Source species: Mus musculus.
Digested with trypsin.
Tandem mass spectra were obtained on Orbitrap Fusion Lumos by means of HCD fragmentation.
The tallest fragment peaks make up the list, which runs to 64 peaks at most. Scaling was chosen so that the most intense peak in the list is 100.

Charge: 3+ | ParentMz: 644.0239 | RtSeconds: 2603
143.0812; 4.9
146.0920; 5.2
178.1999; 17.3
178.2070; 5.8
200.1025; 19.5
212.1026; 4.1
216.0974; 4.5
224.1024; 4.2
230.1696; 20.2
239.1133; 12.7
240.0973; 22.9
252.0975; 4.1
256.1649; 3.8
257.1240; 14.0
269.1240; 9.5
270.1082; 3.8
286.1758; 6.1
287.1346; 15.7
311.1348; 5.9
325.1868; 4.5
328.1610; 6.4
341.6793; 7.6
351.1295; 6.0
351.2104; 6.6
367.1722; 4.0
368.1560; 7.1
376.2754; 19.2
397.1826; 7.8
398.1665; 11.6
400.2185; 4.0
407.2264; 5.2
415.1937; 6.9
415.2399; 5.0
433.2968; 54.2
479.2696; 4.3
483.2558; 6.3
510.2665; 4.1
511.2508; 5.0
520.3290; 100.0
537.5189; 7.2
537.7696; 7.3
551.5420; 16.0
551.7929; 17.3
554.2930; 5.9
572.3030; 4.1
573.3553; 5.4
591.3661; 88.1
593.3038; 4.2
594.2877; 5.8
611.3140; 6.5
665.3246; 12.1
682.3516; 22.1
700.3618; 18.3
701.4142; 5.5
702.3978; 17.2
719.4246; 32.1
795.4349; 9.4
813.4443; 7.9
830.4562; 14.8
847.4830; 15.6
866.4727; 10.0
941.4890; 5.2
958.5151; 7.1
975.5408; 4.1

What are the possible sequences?
QSAQLTALAAQQQASGK(+229.16) - 99%

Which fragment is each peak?
mz,ion
520.33,y3
591.37,y4
433.30,y2
719.42,y5
682.35,b7-H2O
230.17,whole tag
200.10,int AQ
376.28,y1
700.36,b7
702.40,y5-NH3
287.13,b3
847.48,y6
830.46,y6-NH3
257.12,int QQ
398.17,b4-NH3
866.47,b9-H2O
269.12,b3-H2O
795.43,b8-H2O
813.44,b8
397.18,b4-H2O
958.52,y7-NH3
415.19,b4
351.21,y5-H2O 2+
611.31,b6-H2O
328.16,int AQQ
286.18,int LTA
701.41,y5-H2O
573.36,y4-H2O
415.24,y6-H2O 2+
511.25,b5-NH3
143.08,int AA
216.10,b2
479.27,y7-H2O 2+
975.54,y7
510.27,b5-H2O
400.22,int SAQL
270.11,b3-NH3
256.16,int ALA

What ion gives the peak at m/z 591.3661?
m/z 591.3661 = y4; the last 4 residues (ASGK), charge 1+.

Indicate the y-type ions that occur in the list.
y1, y2, y3, y4, y5, y6 and y7.